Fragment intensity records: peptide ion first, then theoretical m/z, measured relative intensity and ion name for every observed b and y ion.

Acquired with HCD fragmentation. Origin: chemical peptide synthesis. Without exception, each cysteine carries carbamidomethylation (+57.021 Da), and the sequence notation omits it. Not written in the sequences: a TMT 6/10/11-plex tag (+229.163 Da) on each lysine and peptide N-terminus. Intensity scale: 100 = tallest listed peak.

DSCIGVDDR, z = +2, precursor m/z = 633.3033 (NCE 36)
175.1190	61 = y1
290.1459	100 = y2
345.1971	21 = b1
405.1729	3 = y3
432.2292	7 = b2
561.2627	6 = y5
592.2598	24 = b3
674.3468	4 = y6
705.3439	13 = b4
762.3654	26 = b5
834.3774	3 = y7
861.4338	11 = b6
921.4095	25 = y8
976.4607	61 = b7
1091.4877	24 = b8

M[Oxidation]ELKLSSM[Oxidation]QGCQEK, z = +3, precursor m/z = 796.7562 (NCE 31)
376.2757	100 = y1
377.2056	22 = b1
397.2074	8 = y4 2+
488.7987	25 = b4 2+
489.7474	3 = y6 2+
505.3183	44 = y2
506.2482	28 = b2
545.3408	42 = b5 2+
563.2651	3 = y7 2+
588.8568	44 = b6 2+
606.7811	6 = y8 2+
619.3323	11 = b3
632.3728	33 = b7 2+
633.3769	47 = y3
769.9197	36 = b9 2+
793.4075	36 = y4
850.4290	100 = y5
885.4681	19 = y11 2+
942.0102	33 = y12 2+
978.4876	44 = y6
1006.5315	36 = y13 2+
1125.5229	14 = y7
1176.7063	6 = b6
1212.5551	17 = y8
1299.5870	19 = y9
1410.7737	3 = b8
1412.6711	8 = y10

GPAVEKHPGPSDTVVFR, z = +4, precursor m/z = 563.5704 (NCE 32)
175.1190	4 = y1
287.1917	1 = b1
322.1874	1 = y2
384.2444	3 = b2
393.2413	9 = b7 3+
421.2558	2 = y3
444.5994	17 = b9 3+
455.2816	2 = b3
460.7455	15 = y8 2+
489.2562	2 = y9 2+
505.9610	1 = b11 3+
520.3242	5 = y4
520.8289	23 = b6 2+
523.6298	2 = y12 3+
537.7825	53 = y10 2+
544.3033	7 = b12 3+
577.9858	3 = b13 3+
589.3583	100 = b7 2+
611.0087	3 = b14 3+
621.3719	7 = y5
644.0314	2 = b15 3+
666.3954	4 = b9 2+
683.3926	3 = b5
736.3988	4 = y6
823.4308	4 = y7
920.4836	9 = y8
977.5051	8 = y9
1074.5579	4 = y10

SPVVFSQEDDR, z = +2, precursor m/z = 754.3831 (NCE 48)
175.1190	100 = y1
290.1459	87 = y2
317.2022	53 = b1
405.1729	11 = y3
414.2550	5 = b2
513.3234	45 = b3
534.2155	2 = y4
612.3918	25 = b4
662.2740	2 = y5
749.3060	4 = y6
759.4603	4 = b5
846.4922	1 = b6
896.3745	5 = y7
995.4429	2 = y8
1191.5641	3 = y10

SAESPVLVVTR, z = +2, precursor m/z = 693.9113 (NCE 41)
175.1190	86 = y1
276.1666	17 = y2
317.2022	40 = b1
375.2350	14 = y3
388.2393	27 = b2
474.3035	12 = y4
517.2819	53 = b3
587.3875	7 = y5
604.3140	90 = b4
686.4559	3 = y6
701.3668	8 = b5
783.5087	20 = y7
800.4351	100 = b6
870.5407	30 = y8
913.5192	41 = b7
999.5833	8 = y9
1012.5876	9 = b8
1070.6205	9 = y10
1111.6560	1 = b9

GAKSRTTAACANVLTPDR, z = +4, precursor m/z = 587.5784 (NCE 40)
175.1190	94 = y1
194.1030	6 = y3 2+
244.6268	1 = y4 2+
287.1917	2 = b1
290.1459	7 = y2
320.2115	2 = b5 3+
358.2470	3 = b3 2+
387.1987	49 = y3
387.5766	2 = b7 3+
401.7630	2 = b4 2+
411.2556	6 = b8 3+
434.9347	11 = b9 3+
479.8135	3 = b5 2+
488.2463	53 = y4
511.9572	26 = b11 3+
549.9716	64 = b12 3+
580.8612	4 = b7 2+
582.9943	3 = b13 3+
601.3304	71 = y5
616.3798	13 = b8 2+
651.8983	19 = b9 2+
700.3988	21 = y6
731.9136	41 = b10 2+
767.4323	30 = b11 2+
814.4418	15 = y7
824.4537	100 = b12 2+
873.9879	6 = b13 2+
885.4789	7 = y8
1045.5095	2 = y9
1116.5466	1 = y10